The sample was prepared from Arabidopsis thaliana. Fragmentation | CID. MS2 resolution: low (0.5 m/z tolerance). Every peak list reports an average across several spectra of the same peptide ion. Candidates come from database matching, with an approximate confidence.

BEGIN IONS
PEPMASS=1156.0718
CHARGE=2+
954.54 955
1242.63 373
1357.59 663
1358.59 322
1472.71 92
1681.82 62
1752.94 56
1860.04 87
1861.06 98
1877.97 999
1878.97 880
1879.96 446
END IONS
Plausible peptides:
1) [iTRAQ8plex]-EPTFC[Carbamidomethyl]MGDDIPLAGLSQR, probability 60%
Ion assignments: y9 954.54 | b8 1242.63 | b9 1357.59 | b9 13C 1358.59 | y17-H2O 1860.04 | y17-H2O 13C 1861.06 | y17 1877.97 | y17 13C 1878.97